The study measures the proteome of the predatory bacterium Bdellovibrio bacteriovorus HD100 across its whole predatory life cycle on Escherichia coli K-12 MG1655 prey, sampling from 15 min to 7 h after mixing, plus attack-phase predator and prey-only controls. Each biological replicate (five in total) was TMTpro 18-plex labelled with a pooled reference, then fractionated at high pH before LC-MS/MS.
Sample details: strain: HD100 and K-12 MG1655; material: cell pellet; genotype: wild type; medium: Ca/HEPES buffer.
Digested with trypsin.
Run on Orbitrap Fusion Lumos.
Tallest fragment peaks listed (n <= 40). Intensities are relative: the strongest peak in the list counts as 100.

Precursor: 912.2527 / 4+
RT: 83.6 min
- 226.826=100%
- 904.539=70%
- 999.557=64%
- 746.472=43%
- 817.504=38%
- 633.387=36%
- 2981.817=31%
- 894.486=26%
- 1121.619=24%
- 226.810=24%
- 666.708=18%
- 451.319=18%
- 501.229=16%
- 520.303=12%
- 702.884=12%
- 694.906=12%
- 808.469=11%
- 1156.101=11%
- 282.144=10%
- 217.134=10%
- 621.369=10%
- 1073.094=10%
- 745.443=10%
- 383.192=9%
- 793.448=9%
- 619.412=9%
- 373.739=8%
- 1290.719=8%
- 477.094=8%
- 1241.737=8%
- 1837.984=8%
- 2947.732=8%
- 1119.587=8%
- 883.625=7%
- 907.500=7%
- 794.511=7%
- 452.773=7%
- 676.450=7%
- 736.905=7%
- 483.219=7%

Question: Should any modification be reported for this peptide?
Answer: Yes. The peptide carries the following: a TMTpro tag on the N-terminus, a TMTpro tag on K24 and a TMTpro tag on K25.

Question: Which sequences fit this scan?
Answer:
#1 (tmtpro)-NTLLASPTTNSPFPLGDVQFNEDK(tmtpro)K(tmtpro), 0.99

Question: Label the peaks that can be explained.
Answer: b6 (904.539) | y12++ (999.557) | b4 (746.472) | b5 (817.504) | b3 (633.387) | y10++ (894.486) | y14++ (1121.619) | y12+++ (666.708) | y1 (451.319) | PTTNS internal (501.229) | b2 (520.303) | y6++ (694.906) | y8++ (808.469) | y5++ (621.369) | y13++ (1073.094) | PLGD internal (383.192) | y5 (1241.737) | y2 (883.625)

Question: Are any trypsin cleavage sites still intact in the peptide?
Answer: Cleavage did not occur after K24; the total is 1.

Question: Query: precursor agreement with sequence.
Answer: A theoretical m/z of 912.2541 puts the error at -1.5 ppm.